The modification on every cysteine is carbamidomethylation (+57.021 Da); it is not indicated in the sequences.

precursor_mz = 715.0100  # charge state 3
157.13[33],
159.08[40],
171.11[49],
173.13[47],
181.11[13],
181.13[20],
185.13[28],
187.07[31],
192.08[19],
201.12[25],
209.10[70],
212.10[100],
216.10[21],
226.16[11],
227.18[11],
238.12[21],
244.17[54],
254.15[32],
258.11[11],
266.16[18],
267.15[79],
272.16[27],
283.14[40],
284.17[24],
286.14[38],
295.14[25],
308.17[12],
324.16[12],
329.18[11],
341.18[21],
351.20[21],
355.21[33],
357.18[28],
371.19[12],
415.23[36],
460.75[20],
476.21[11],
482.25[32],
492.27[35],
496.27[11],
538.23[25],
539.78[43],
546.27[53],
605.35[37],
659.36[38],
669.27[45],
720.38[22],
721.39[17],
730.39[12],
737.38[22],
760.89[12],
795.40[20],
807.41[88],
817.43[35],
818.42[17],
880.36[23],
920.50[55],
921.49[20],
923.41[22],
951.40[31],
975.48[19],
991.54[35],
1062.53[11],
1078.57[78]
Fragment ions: 212.10 (b4++); 807.41 (y7); 267.15 (y2-NH3); 1078.57 (y10); 209.10 (b2); 920.50 (y8); 173.13 (internal-LS-CO); 669.27 (b6); 539.78 (y10++); 283.14 (internal-PNA); 159.08 (internal-SA); 605.35 (y5); 492.27 (y4); 991.54 (y9); 355.21 (y3); 157.13 (internal-AL-CO); 254.15 (internal-ALS-H2O); 951.40 (b9); 185.13 (internal-AL); 272.16 (internal-ALS); 538.23 (b5); 201.12 (internal-LS); 284.17 (y2); 880.36 (b8); 737.38 (y14++); 720.38 (y6); 238.12 (y4-NH3++); 460.75 (y8++); 266.16 (y2-H2O); 181.11 (a2); 308.17 (b3); 476.21 (b9++); 496.27 (y9++)
Peptide candidates:
1. AHVDDMPNALSALSDLHAHK picked at isotope +1	fairly high, 90%
Mods: none
Chemical formula: C91H144N28O30S
Calculated monoisotopic mass: 2141.0324 Da
Backbone bonds with an ion: 16 of 19
Protein match: Hemoglobin subunit alpha (HBA1, P69905)
Position in protein: 72-91
Neutral mass: 2142.008 Da (M+1 peak)

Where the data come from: Biological source: Homo sapiens. Precursors were fragmented using HCD.